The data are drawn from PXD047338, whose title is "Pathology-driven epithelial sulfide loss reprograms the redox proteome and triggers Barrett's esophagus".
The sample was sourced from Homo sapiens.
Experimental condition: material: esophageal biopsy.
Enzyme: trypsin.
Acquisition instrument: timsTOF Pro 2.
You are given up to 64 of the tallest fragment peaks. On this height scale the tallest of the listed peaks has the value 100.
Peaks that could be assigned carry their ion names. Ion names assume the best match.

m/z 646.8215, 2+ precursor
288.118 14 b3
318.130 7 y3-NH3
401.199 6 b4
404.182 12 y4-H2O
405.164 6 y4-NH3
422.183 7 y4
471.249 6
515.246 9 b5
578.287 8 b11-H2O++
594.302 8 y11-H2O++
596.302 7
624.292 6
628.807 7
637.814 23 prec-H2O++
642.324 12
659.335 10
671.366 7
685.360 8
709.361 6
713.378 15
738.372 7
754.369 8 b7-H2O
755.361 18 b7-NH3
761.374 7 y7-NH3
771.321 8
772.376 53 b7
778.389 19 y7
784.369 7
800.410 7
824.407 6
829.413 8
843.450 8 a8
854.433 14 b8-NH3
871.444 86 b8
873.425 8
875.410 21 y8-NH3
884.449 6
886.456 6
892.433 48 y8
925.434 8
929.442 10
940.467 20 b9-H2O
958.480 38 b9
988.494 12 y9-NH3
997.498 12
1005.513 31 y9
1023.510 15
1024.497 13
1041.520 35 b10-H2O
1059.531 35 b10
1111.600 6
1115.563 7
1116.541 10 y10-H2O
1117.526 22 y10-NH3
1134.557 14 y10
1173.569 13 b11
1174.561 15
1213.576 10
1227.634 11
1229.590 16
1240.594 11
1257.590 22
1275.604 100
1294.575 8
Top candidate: SAELNKEVSTNT
Probability correct: 99%
Lower-ranked matches: none
Modified residues: none; Monoisotopic mass: 1291.6256 Da; Backbone bonds with an ion: 9 of 11; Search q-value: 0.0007; Species: Homo sapiens; Observed mass: 1291.628 Da; Residues the ladder does not order: S1-A2, K6-E7